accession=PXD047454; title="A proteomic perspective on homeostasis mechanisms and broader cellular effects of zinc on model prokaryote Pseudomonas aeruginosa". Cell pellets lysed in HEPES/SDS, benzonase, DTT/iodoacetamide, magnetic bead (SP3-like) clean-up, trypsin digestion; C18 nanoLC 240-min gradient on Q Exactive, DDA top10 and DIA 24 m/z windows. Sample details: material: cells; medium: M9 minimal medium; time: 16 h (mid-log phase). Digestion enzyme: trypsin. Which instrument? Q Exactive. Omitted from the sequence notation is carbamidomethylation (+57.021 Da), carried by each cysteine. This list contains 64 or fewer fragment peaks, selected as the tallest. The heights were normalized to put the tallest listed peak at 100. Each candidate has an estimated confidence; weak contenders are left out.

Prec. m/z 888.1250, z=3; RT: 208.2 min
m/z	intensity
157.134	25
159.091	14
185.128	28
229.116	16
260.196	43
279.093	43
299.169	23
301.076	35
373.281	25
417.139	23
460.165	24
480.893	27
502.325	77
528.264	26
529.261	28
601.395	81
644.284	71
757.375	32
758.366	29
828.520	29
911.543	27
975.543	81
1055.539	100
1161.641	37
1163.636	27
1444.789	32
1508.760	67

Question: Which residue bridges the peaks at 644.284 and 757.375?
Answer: The gap equals 113.091 and corresponds to leucine or isoleucine (L/I), which has a residue mass of 113.084.

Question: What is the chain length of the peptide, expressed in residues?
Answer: Its length is 24 residues.

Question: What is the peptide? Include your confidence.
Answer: ALTNEDIINAVSEMSVM[Oxidation]QVVELIK
P(correct): 0.99

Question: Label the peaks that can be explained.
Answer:
| m/z | ion |
|---|---|
| 157.134 | a2 |
| 185.128 | b2 |
| 229.116 | internal DI |
| 260.196 | y2 |
| 299.169 | internal INA |
| 373.281 | y3 |
| 460.165 | internal TNED |
| 502.325 | y4 |
| 529.261 | b5 |
| 601.395 | y5 |
| 644.284 | b6 |
| 757.375 | b7 |
| 828.520 | y7 |
| 975.543 | y8 |
| 1055.539 | b10 |
| 1161.641 | y10 |
| 1508.760 | y13 |

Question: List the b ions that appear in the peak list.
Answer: b2, b5, b6, b7 and b10.

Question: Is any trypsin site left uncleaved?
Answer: No.

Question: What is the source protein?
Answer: Large ribosomal subunit protein bL12 (rplL, Q9HWC8), residues 2 to 25.